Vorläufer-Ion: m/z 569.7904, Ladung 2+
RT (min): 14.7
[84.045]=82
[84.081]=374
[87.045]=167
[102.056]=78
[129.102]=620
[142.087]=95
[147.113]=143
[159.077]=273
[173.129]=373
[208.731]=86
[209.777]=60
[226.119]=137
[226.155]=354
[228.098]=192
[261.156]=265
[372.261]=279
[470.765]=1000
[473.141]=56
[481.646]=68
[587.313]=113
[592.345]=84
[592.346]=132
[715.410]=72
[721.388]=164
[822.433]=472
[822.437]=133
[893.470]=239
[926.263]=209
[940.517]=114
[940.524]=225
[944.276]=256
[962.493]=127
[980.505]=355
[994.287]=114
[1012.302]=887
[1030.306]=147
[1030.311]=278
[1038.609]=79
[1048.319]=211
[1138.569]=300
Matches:
- GTSATEGYPKK 0.99
Molecular formula: C49H79N13O18
Precursor error: -0.3 ppm
Matched intensity: 37%
Backbone bonds with an ion: 7 of 10
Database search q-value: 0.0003
Protein: Mpv17-like protein (MPV17L, Q2QL34)
Taxon: Homo sapiens
Measured neutral mass: 1137.566 Da
Residues the ladder does not order: G1-T2, G7-Y8, P9-K10
Annotated peaks: y1-H2O (129.10) | imm(K-NH3) (84.08) | y9 (980.51) | prec (1138.57) | y3 (372.26) | b2 (159.08) | y8 (893.47) | b3-H2O (228.10) | y6 (721.39) | y1 (147.11) | y7 (822.44) | y9-H2O (962.49) | y5 (592.35) | imm(E-H2O) (84.05) | imm(E) (102.06)

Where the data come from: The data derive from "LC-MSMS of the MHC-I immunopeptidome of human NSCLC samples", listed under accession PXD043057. Material from Homo sapiens was analysed. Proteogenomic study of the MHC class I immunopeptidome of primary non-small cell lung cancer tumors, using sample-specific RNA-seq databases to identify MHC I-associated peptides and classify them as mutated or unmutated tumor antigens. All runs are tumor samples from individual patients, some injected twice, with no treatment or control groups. Conditions of this sample: material: lung tumor tissue; clinical group: non-small cell lung carcinoma; extract: MHC class I immunoprecipitation (W6/32), eluted peptides. The peptides were measured without protease digestion. Mass spectrometer: orbitrap.